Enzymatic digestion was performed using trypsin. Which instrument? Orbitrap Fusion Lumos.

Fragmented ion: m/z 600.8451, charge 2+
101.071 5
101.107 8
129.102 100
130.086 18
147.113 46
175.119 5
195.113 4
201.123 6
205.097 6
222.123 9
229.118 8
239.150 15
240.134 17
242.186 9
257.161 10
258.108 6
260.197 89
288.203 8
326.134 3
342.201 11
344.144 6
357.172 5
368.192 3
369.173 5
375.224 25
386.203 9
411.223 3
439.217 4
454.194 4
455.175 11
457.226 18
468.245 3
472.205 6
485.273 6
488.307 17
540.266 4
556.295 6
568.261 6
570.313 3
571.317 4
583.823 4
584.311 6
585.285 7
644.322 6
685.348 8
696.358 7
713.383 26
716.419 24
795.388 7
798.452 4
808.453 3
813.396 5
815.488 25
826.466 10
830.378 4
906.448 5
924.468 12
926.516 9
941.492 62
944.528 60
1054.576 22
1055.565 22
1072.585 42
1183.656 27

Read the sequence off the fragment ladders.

The 2+ precursor at m/z 600.8451 corresponds to a neutral mass of 1199.676 Da.

The y ions, taken from the C-terminus, build up from water plus a proton (19.018):
y1 147.113: +128.095 = K
y2 260.197: +113.084 = L/I
y3 375.224: +115.027 = D
y4 488.307: +113.083 = L/I
y6 716.419: +228.112 = a gap that could be D + L/I, or E + V, or M + P
y7 815.488: +99.069 = V
y8 944.528: +129.040 = E
y9 1072.585: +128.057 = Q
MH+ exceeds the last y ion by 128.10, corresponding to K

From a start of one proton (1.007), the b ions read from the N-terminal end:
b2 257.161: +256.154 = a gap that could be K + Q
b3 386.203: +129.042 = E
b4 485.273: +99.070 = V
b6 713.383: +228.110 = a gap that could be D + L/I, or E + V, or M + P
b7 826.466: +113.083 = L/I
b8 941.492: +115.026 = D
b9 1054.576: +113.084 = L/I
Last b ion to MH+ minus water: 128.10 = K

These singly charged ions give only part of the sequence: KQEV(228.110 Da)LDLK. Leu and Ile weigh the same, so both are written L.

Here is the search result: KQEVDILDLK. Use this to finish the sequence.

228.110 Da is DI, whose residues add up to 228.111.
Calculated mass 1199.676 Da; observed 1199.676 Da.

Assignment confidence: near certain
Peak identities: Imm-Q at 101.071, a1 at 101.107, y1-H2O at 129.102, y1-NH3 at 130.086, y1 at 147.113, internal EV-CO at 201.123, internal EV at 229.118, b2-H2O at 239.150, b2-NH3 at 240.134, y2-H2O at 242.186, b2 at 257.161, internal QE at 258.108, y2 at 260.197, internal EVD-H2O at 326.134, internal DIL at 342.201, internal EVD at 344.144, b3-H2O at 368.192, b3-NH3 at 369.173, y3 at 375.224, b3 at 386.203, internal EVDI at 457.226, b4-NH3 at 468.245, internal QEVD at 472.205, b4 at 485.273, y4 at 488.307, b6-NH3 at 696.358, b6 at 713.383, y6 at 716.419, y7-NH3 at 798.452, b7-H2O at 808.453, y7 at 815.488, b7 at 826.466, b8-NH3 at 924.468, y8-H2O at 926.516, b8 at 941.492, y8 at 944.528, b9 at 1054.576, y9-NH3 at 1055.565, y9 at 1072.585